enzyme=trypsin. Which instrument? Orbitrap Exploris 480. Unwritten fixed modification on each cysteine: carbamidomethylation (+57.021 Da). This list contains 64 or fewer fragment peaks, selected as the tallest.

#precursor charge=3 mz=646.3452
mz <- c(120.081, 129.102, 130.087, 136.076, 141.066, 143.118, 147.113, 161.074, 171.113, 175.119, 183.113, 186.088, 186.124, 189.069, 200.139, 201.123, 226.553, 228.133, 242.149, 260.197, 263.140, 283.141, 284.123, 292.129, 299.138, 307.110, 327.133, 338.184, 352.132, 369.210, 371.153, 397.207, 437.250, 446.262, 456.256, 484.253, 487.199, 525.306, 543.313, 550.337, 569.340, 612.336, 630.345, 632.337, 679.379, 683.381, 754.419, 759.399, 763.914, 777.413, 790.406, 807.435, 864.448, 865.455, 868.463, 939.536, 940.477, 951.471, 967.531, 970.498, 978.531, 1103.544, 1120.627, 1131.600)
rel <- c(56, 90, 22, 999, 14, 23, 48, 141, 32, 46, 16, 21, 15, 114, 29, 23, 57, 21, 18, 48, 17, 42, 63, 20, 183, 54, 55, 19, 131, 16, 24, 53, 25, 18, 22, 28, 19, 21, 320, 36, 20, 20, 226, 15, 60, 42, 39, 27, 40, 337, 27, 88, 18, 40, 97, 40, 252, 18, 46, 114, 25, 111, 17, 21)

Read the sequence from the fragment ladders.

Given a precursor m/z of 646.3452 and a charge of 3+, the neutral mass equals 1936.014 Da.

y series from the C-terminal end, starting value H2O + H+ (19.018):
y1 175.119: +156.101 = R
y2 338.184: +163.065 = Y
y3 437.250: +99.066 = V
y4 550.337: +113.087 = L/I
y5 679.379: +129.042 = E
y6 807.435: +128.056 = Q
y7 970.498: +163.063 = Y
The gap from the last y ion to the whole peptide (MH+) is 966.52, which corresponds to a stretch of undetermined residues

The b ions, taken from the N-terminus, build up from a proton (1.007):
b? 456.256: +455.249 = a stretch of undetermined residues
b? 569.340: +113.084 = L/I
b? 683.381: +114.041 = N
b? 754.419: +71.038 = A
b? 868.463: +114.044 = N
b? 967.531: +99.068 = V

Combined: [455.249 Da]LNANVYQELVYR. These steps give only the mass of each gap. L is written for L/I.

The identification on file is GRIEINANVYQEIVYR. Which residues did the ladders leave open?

Gap 455.249 -> GRIE (455.249)
The peptide's calculated mass is 1936.017 Da.

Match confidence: 99%
Ion assignments: [(136.076, "imm Y"), (175.119, "y1"), (338.184, "y2"), (437.250, "y3"), (456.256, "b4"), (550.337, "y4"), (569.340, "b5"), (679.379, "y5"), (683.381, "b6"), (754.419, "b7"), (790.406, "y6-NH3"), (807.435, "y6"), (868.463, "b8"), (939.536, "a9"), (967.531, "b9"), (970.498, "y7")]
Probably mixed in: GMYYFSPGELK, charge 2, m/z 646.31; its peaks: y1 147.113, b2 189.069, y2 260.197, b3 352.132, y4 446.262, y5 543.313, y6 630.345, y7 777.413, y8 940.477, y9 1103.544